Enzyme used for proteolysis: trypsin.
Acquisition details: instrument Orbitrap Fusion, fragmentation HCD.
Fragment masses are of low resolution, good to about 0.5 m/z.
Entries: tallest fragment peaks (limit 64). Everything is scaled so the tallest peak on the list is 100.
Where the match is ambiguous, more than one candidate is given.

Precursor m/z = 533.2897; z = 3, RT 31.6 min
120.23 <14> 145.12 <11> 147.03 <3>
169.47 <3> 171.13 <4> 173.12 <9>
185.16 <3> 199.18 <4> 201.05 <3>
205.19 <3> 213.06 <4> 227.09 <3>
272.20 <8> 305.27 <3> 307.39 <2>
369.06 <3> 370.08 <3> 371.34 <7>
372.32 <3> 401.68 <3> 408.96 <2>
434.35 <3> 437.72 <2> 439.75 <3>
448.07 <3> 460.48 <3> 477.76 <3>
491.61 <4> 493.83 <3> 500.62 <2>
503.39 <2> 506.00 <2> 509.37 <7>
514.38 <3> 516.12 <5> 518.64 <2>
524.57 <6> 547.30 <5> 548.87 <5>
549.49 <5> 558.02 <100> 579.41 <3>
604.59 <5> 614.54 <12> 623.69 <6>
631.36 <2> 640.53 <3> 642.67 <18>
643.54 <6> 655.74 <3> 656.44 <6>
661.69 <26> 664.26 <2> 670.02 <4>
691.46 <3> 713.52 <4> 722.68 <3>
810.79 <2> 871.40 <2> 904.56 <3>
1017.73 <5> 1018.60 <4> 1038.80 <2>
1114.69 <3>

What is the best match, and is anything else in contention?
TAVVIPPSGERADSAK
Reliability: 99%

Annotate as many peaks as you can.
558.02: y11^2 | 614.54: y12^2 | 145.12: a2 | 173.12: b2 | 272.20: b3 | 371.34: b4 | 509.37: y10^2 | 1017.73: y10 | 713.52: y14^2 | 1018.60: y10 isotope | 1114.69: y11 | 305.27: y3